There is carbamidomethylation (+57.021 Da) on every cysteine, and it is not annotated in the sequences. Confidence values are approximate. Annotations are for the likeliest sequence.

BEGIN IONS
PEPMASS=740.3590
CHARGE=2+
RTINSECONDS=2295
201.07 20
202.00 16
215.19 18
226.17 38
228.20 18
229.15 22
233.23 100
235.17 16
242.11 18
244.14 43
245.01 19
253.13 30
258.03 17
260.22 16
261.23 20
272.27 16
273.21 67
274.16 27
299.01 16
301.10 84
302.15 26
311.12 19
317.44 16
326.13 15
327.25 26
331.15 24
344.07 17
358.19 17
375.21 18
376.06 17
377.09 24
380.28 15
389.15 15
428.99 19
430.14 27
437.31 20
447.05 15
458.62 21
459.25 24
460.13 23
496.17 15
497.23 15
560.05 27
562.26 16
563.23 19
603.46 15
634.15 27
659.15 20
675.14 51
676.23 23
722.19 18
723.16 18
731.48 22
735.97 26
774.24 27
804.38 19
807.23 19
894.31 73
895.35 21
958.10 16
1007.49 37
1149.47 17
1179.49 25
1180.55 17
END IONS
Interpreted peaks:
y3	331.15
y4	460.13
y7	807.23
y8	894.31
y9	1007.49
b3	244.14
b11	1149.47
precursor-H2O²⁺	731.48
y8+i	895.35
Candidates, best first:
1. EGGTQLSAFEEVGR (0.98)
PTMs: none
Intensity explained: 17%
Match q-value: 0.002
Protein's organism: Bacillus subtilis
Residues whose order the peaks leave open: E1-G3, T4-Q5, A8-E10, V12-R14

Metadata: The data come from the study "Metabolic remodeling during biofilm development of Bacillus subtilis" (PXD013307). Sample origin: Bacillus subtilis subsp. subtilis NCIB 3610 = ATCC 6051 = DSM 10. Sample conditions: strain: NCIB 3610; material: pellicle biofilm cells; time: 32 h. Enzyme: trypsin. Fragmentation method: HCD. Fragment masses are of low resolution, good to about 0.5 m/z.